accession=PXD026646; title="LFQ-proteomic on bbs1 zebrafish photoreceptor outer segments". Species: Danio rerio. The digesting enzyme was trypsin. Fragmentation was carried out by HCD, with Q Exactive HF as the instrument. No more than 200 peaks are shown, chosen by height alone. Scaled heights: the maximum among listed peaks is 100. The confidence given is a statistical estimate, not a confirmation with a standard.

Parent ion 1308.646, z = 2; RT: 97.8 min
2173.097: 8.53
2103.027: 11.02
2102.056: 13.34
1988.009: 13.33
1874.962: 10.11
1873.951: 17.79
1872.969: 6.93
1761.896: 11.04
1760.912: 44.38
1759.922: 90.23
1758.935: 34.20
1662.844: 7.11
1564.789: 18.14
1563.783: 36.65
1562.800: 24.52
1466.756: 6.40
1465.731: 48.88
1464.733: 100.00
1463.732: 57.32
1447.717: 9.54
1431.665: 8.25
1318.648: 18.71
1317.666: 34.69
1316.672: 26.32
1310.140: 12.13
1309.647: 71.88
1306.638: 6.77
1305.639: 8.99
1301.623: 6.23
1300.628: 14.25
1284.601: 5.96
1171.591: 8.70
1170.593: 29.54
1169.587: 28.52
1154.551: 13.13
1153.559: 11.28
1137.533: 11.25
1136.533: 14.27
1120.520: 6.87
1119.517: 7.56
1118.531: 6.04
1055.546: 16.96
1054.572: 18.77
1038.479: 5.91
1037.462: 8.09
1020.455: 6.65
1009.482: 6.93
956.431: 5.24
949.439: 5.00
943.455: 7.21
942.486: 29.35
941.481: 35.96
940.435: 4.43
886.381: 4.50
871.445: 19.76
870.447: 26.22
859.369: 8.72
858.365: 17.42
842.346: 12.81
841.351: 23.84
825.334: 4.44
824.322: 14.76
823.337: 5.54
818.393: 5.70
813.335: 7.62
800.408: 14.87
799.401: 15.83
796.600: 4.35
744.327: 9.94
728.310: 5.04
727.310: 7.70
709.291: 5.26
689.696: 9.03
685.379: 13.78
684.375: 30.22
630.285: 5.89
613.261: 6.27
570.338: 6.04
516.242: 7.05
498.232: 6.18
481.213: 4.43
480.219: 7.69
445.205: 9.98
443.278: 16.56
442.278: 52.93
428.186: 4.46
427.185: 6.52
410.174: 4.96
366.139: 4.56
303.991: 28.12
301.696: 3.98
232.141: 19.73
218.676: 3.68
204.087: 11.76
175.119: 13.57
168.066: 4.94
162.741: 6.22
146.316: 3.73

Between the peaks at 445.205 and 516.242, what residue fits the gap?
Gap 71.037: alanine (A), residue mass 71.037.

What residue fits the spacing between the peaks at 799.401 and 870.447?
The gap amounts to 71.046; the matching residue is alanine (A) at residue mass 71.037.

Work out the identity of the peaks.
175.119,y(1)
232.141,y(2)
442.278,y(4)
570.338,y(5)
684.375,y(6)
799.401,y(7)
870.447,y(8)
941.481,y(9)
1054.572,y(10)
1169.587,y(11)
1316.672,y(12)
1463.732,y(13)
1562.800,y(14)
1758.935,y(16)
1872.969,y(17)
445.205,b(5)
516.242,b(6)
630.285,b(7)
744.327,b(8)
858.365,b(9)
1153.559,b(12)
1300.628,b(13)
1447.717,b(14)
498.232,b(6)-H2O
613.261,b(7)-NH3
727.310,b(8)-NH3
841.351,b(9)-NH3
1037.462,b(11)-NH3
1136.533,b(12)-NH3
410.174,internal FFD
443.278,y(4) 13C
685.379,y(6) 13C
728.310,b(8)-NH3 13C
800.408,y(7) 13C
859.369,b(9) 13C
871.445,y(8) 13C
942.486,y(9) 13C
1137.533,b(12)-NH3 13C
1170.593,y(11) 13C
1171.591,y(11) 13C2
1301.623,b(13) 13C
1317.666,y(12) 13C
1464.733,y(13) 13C
1465.731,y(13) 13C2

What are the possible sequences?
STGAQANNNPVVFFDIAADNQPLGR [99%]

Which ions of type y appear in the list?
y1, y2, y4, y5, y6, y7, y8, y9, y10, y11, y12, y13, y14, y16 and y17.